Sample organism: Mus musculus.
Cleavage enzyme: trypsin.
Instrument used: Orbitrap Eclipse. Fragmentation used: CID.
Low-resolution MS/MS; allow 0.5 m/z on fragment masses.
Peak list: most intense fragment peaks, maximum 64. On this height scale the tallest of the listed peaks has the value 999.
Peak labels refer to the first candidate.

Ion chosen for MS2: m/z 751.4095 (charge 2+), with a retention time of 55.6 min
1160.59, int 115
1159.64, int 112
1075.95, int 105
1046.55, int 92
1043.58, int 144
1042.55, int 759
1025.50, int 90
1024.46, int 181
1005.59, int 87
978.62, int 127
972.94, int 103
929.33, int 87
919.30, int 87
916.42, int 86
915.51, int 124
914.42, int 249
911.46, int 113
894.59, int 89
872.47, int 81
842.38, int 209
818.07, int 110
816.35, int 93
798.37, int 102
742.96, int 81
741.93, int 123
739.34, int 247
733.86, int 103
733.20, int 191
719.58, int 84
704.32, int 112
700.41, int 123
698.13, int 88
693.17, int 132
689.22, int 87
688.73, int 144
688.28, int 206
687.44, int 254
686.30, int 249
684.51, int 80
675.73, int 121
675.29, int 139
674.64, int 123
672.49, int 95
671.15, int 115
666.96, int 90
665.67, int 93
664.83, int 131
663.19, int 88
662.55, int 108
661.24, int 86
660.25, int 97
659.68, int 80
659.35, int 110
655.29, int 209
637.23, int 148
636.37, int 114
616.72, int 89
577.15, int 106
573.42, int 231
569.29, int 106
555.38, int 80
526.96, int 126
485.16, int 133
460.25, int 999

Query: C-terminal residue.
Lysine, K.

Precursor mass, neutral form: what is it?
Applying (m/z − 1.00728) × 2 yields 1500.804 Da.

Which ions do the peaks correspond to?
mz,ion
460.25,y4
569.29,b5-H2O
573.42,y5
798.37,b7-H2O
816.35,b7
911.46,b8-H2O
915.51,y8
916.42,y8 M+1
1042.55,b9
1043.58,b9 M+1
1046.55,y9
1159.64,y10

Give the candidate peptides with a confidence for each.
1. ENVIMTQILPCIK, probability 0.99

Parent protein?
Serine/threonine-protein phosphatase 2A 65 kDa regulatory subunit A alpha isoform (Ppp2r1a, Q76MZ3), residues 319 to 331.

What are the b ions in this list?
b7 and b9.

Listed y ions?
y4, y5, y8, y9 and y10.